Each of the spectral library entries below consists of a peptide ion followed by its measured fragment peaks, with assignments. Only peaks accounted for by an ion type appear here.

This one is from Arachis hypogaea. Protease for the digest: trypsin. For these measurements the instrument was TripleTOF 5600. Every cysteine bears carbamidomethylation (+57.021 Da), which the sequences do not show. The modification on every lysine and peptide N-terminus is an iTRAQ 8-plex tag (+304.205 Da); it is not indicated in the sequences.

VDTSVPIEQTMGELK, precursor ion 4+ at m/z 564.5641
183.149 / 64 "internal-PI-CO"
187.071 / 11 "internal-GE"
211.143 / 28 "internal-PI"
240.100 / 12 "internal-EQ-H2O"
258.109 / 8 "internal-EQ"
305.211 / 28 "whole tag"
340.188 / 26 "internal-PIE"
404.279 / 54 "b1"
451.315 / 100 "y1"
468.246 / 21 "internal-PIEQ"
519.306 / 63 "b2"
602.353 / 14 "b3-H2O"
620.354 / 12 "b3"
679.394 / 8 "a4"
689.380 / 93 "b4-H2O"
707.390 / 81 "b4"
750.462 / 34 "y4"
778.463 / 9 "a5"
788.445 / 31 "b5-H2O"
806.462 / 48 "b5"
881.516 / 10 "y5"
982.556 / 9 "y6"
1449.800 / 11 "y10"
P(correct): 0.99

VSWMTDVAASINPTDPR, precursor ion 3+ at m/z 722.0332
159.089 / 10 "imm W"
175.116 / 32 "y1"
255.140 / 8 "y2-NH3"
272.170 / 100 "y2"
305.215 / 5 "whole tag"
404.277 / 29 "b1"
473.303 / 6 "b2-H2O"
491.314 / 8 "b2"
585.293 / 7 "y5"
677.395 / 15 "b3"
699.351 / 10 "y6"
808.444 / 6 "b4"
812.427 / 6 "y7"
899.461 / 6 "y8"
970.514 / 11 "y9"
1024.496 / 11 "b6"
1194.630 / 5 "b8"
P(correct): 0.99

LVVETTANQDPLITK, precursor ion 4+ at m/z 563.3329
305.214 / 44 "whole tag"
418.298 / 74 "b1"
451.320 / 57 "y1"
517.367 / 100 "b2"
616.433 / 20 "b3"
665.458 / 42 "y3"
745.478 / 27 "b4"
778.544 / 15 "y4"
875.597 / 15 "y5"
P(correct): 0.99

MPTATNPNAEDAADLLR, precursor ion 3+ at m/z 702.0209
158.090 / 24 "y1-NH3"
175.116 / 92 "y1"
401.292 / 49 "y3"
408.261 / 28 "a1"
436.261 / 100 "b1"
634.358 / 29 "b3"
658.389 / 36 "y6"
705.382 / 17 "b4"
773.419 / 36 "y7"
902.467 / 51 "y8"
920.485 / 40 "b6"
973.489 / 25 "y9"
1087.535 / 18 "y10"
1184.609 / 40 "y11"
P(correct): 0.99